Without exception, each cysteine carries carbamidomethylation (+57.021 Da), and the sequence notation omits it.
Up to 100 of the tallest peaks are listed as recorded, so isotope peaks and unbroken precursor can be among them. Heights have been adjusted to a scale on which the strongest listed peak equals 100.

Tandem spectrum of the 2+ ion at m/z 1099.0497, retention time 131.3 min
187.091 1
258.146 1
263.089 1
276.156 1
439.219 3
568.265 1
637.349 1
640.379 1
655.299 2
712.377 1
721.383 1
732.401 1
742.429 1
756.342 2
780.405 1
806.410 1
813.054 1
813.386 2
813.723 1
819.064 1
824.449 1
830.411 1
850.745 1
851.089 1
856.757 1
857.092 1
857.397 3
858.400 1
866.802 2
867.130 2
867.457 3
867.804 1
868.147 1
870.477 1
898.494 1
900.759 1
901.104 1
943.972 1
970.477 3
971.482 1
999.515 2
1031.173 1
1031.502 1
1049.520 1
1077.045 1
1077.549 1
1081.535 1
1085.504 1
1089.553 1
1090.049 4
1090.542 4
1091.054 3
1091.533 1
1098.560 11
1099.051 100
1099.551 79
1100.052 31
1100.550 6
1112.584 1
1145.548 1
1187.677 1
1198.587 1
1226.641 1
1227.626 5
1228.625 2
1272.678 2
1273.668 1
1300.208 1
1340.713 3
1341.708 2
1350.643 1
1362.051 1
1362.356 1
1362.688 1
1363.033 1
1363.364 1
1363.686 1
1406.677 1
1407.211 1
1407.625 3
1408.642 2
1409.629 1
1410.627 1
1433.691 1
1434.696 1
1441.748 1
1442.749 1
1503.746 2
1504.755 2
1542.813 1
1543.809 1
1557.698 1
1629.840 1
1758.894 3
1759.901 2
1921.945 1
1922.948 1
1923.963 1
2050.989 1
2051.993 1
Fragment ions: y(2)-H2O+ at 258.146, y(2)+ at 276.156, y(3)+ at 439.219, y(4)+ at 568.265, b(5)+ at 640.379, y(5)+ at 655.299, b(12)-H2O++ at 712.377, b(12)++ at 721.383, y(6)+ at 756.342, b(14)-H2O++ at 806.410, y(7)+ at 857.397, y(7)+ iso1 at 858.400, b(7)+ at 870.477, y(8)+ at 970.477, y(8)+ iso1 at 971.482, b(8)+ at 999.515, y(9)+ at 1085.504, parent-H2O++ at 1090.049, parent-H2O++ iso1 at 1090.542, parent++ at 1099.051, parent++ iso1 at 1099.551, parent++ iso2 at 1100.052, parent++ iso3 at 1100.550, y(10)+ at 1198.587, b(10)+ at 1227.626, b(10)+ iso1 at 1228.625, b(11)+ at 1340.713, b(11)+ iso1 at 1341.708, b(12)+ at 1441.748, b(12)+ iso1 at 1442.749, b(13)+ at 1542.813, b(13)+ iso1 at 1543.809, b(14)+ at 1629.840, b(15)+ at 1758.894, b(15)+ iso1 at 1759.901, b(16)+ at 1921.945, b(16)+ iso1 at 1922.948, b(16)+ iso2 at 1923.963, b(17)+ at 2050.989, b(17)+ iso1 at 2051.993
Putative peptide: RIQEITEQ[Deamidated]LDITTSEYEK (secure)
Modified residues: deamidation on Q8 | Molecular formula: C94H153N23O37 | Backbone bonds with an ion: 12 of 17 | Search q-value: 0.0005 | From protein: 60 kDa heat shock protein, mitochondrial (Hspd1, P63038) | Position in protein: 370-387 | Protein's organism: Mus musculus | Measured neutral mass: 2196.085 Da

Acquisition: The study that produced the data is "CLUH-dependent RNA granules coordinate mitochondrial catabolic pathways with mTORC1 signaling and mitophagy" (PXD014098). Species: Mus musculus. Recorded for this sample: material: primary hepatocytes; genotype: liver-specific Cluh knockout. Cleaved with trypsin. The spectra come from Q Exactive, and fragmentation was by HCD.